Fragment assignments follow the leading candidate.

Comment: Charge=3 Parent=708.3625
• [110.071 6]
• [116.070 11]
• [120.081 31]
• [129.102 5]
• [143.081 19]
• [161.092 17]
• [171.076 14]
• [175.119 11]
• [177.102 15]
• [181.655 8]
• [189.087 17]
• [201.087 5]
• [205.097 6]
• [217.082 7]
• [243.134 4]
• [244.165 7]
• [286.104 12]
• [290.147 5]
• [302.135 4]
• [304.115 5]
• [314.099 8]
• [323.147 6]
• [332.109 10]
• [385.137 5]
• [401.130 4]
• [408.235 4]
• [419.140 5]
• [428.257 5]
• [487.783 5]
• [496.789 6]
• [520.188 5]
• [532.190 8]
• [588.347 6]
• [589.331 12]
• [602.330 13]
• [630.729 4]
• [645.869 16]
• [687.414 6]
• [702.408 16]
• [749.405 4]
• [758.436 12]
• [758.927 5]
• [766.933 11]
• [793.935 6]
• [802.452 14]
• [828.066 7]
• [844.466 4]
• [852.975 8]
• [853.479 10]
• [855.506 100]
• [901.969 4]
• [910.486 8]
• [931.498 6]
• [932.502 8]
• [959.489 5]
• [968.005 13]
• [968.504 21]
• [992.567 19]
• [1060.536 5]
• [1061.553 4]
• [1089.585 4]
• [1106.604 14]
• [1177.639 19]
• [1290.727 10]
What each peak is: 175.119 y1; 588.347 y5; 687.414 y6; 855.506 y8; 428.257 y8(2+); 992.567 y9; 496.789 y9(2+); 1106.604 y10; 1177.639 y11; 589.331 y11(2+); 1290.727 y12; 645.869 y12(2+); 702.408 y13(2+); 766.933 y14(2+); 802.452 y15(2+); 852.975 y16(2+); 910.486 y17(2+); 968.005 y18(2+); 189.087 b2; 304.115 b3; 419.140 b4; 520.188 b5; 487.783 y9-H2O(2+); 1089.585 y10-NH3; 793.935 y15-NH3(2+); 844.466 y16-NH3(2+); 901.969 y17-NH3(2+); 959.489 y18-NH3(2+); 171.076 b2-H2O; 286.104 b3-H2O; 401.130 b4-H2O; 161.092 a2; 201.087 internal AE; 217.082 internal TD; 243.134 internal EI; 302.135 internal TAE; 314.099 internal TDD-H2O; 323.147 internal ANH; 332.109 internal TDD; 110.071 immonium H; 853.479 y16(2+) 13C; 968.504 y18(2+) 13C
Match: STDDTAEILANHPAVTNVVR
Estimated probability: 0.99
Precursor error: +0.1 ppm
Intensity explained: 72%
Backbone bonds with an ion: 14 of 19
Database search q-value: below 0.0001
Source protein: Uncharacterized protein Rv3786c (Rv3786c, P9WKW9)
Neutral mass: 2122.066 Da
Order not shown by the fragments: S1-T2, P13-A14, T16-V19

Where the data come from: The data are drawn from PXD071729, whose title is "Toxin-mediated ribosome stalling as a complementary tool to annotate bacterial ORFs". Sample species: Mycobacterium tuberculosis H37Rv. The study uses induction of the ribosome-stalling toxin VapC4 in Mycobacterium tuberculosis to find newly synthesized proteins and help annotate open reading frames. A vapC4 expression plasmid was induced (or not) with anhydrotetracycline in a parental strain and a vapBC4 deletion strain, and nascent proteins were labelled and enriched. Digestion protease: trypsin. The peptides were measured on Orbitrap Eclipse.